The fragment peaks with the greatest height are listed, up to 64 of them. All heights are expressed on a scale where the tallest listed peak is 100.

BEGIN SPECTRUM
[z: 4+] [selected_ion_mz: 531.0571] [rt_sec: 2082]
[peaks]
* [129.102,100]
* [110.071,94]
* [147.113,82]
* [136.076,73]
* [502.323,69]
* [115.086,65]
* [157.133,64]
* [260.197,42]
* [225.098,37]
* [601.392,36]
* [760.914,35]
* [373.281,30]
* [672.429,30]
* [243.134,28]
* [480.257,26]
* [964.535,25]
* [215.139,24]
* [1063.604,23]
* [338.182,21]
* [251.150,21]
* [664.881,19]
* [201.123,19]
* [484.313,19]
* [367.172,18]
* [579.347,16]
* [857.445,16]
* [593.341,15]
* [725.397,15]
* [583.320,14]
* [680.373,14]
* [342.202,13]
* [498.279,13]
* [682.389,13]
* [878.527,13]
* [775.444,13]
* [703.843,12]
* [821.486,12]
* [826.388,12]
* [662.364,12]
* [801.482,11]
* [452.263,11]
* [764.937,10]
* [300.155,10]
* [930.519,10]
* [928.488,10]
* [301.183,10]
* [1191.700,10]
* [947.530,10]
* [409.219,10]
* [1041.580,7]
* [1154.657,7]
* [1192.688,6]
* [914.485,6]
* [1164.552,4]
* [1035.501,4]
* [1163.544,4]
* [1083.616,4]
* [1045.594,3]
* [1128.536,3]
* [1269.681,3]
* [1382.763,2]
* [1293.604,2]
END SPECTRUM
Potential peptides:
1. AASHLLSIHKVYEAVELLK, very high
Mods: none
Formula: C98H161N25O27
Calculated mass: 2120.1994 Da
Precursor mass error: -0.0 ppm
Explained intensity: 82%
Source protein: Gem-associated protein 5 (GEMIN5, Q8TEQ6)
Ions assigned:
ion	m/z
H immonium	110.071
a2	115.086
y1-H2O	129.102
Y immonium	136.076
y1	147.113
internal-LS	201.123
internal-EL-CO	215.139
internal-SH	225.098
internal-EL	243.134
internal-HL	251.150
y2	260.197
internal-EAV	300.155
internal-SHL	338.182
internal-VEL	342.202
b4	367.172
y3	373.281
internal-ASHL	409.219
a5	452.263
b5	480.257
y4-H2O	484.313
y4	502.323
b11²⁺	579.347
b6	593.341
y5	601.392
b7-H2O	662.364
y11²⁺	664.881
y6	672.429
b7	680.373
b13²⁺	725.397
b14²⁺	760.914
y13²⁺	764.937
b8-H2O	775.444
y14²⁺	821.486
b9	930.519
y8	964.535
b10-NH3	1041.580
y9-H2O	1045.594
y9	1063.604
y10	1191.700

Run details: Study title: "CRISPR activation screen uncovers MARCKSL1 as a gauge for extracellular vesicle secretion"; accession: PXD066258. The analysed material came from Homo sapiens. The study asks how cells balance plasma membrane budding and late endosome fusion in extracellular vesicle release, following up a CRISPRa screen that identified MARCKSL1 as a regulator of CD63 surface display. These runs are gel bands from TurboID proximity biotinylation pull-downs used to find MARCKSL1 interaction partners in human cells. The protease here was trypsin. Fragmentation: HCD.